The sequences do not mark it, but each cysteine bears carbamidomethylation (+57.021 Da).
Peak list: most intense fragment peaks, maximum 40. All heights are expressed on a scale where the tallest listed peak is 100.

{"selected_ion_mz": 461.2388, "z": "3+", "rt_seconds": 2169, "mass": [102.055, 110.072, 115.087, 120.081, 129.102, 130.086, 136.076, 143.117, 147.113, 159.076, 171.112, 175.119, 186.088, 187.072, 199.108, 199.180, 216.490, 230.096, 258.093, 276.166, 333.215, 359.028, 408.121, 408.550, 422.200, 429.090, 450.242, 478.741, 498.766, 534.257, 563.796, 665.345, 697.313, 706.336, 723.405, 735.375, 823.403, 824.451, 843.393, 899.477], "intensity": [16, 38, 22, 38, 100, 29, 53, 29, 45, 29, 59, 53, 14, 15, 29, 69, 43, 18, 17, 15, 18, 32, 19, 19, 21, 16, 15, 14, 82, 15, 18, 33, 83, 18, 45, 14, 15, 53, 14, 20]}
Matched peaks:
  175.119 y1
  706.336 y7
  843.393 y8
  422.200 y8²⁺
  478.741 y9²⁺
  563.796 y11²⁺
  408.550 y12³⁺
  159.076 b2
  110.072 Imm-H
Assignment: TGPAVIHCSAGVGR
Reliability: good, 90%
PTMs: only the fixed ones
Monoisotopic mass: 1380.6932 Da
Precursor error: +1.0 ppm
Intensity explained: 17%
Backbone bonds with an ion: 6 of 13
Residues whose order the peaks leave open: T1-G2, A4-V5, C8-G13

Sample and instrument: The protease here was trypsin. Fragmentation: HCD; instrument: Q Exactive HF-X.